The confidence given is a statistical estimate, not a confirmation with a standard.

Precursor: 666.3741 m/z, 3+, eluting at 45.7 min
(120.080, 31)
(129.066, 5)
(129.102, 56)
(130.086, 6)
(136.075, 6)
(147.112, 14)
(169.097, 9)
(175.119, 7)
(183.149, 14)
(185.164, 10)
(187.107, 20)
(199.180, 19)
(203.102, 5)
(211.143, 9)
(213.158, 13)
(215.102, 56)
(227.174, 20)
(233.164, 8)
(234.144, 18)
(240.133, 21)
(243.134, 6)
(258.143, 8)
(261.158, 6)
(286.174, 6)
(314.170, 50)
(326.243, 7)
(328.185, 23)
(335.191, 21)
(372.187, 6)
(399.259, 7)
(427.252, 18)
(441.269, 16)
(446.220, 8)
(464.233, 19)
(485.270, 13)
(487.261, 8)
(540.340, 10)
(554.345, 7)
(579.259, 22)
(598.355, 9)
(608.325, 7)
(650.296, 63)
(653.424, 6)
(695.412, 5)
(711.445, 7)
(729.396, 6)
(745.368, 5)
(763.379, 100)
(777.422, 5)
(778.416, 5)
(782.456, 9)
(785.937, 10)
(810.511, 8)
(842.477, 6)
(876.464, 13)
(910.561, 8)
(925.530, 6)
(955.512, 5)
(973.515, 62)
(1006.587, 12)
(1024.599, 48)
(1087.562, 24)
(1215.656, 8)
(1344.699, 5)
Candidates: {"VDVLLLEKNPLLADETSK": "99%"}
Mods: none
Molecular formula: C89H153N21O30
Calculated mass: 1996.1092 Da
Matched intensity: 88%
Neutral mass: 1996.100 Da
Stretches of unproven order: V1-D2
Peak annotations: 129.102: y1-H2O | 130.086: y1-NH3 | 147.112: y1 | 183.149: int. PL-CO | 185.164: int. VL-CO | 187.107: a2 | 199.180: int. LL-CO | 211.143: int. PL | 213.158: int. VL | 215.102: b2 | 227.174: int. LL | 234.144: y2 | 240.133: int. EK-H2O | 243.134: int. LE | 258.143: int. EK | 286.174: a3 | 314.170: b3 | 326.243: int. VLL | 328.185: int. DVL | 335.191: y3 | 372.187: int. EKN | 399.259: a4 | 427.252: b4 | 441.269: int. DVLL | 446.220: y4-H2O | 464.233: y4 | 485.270: int. LEKN | 487.261: y9++ | 540.340: b5 | 579.259: y5 | 608.325: y11++ | 650.296: y6 | 653.424: b6 | 729.396: y13++ | 745.368: y7-H2O | 763.379: y7 | 777.422: y14-NH3++ | 782.456: b7 | 785.937: y14++ | 842.477: y15++ | 876.464: y8 | 910.561: b8 | 955.512: y9-H2O | 973.515: y9 | 1006.587: b9-H2O | 1024.599: b9 | 1087.562: y10 | 1215.656: y11 | 1344.699: y12

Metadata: Cleaved with trypsin. Instrument: Orbitrap Exploris 480 (fragmentation by HCD).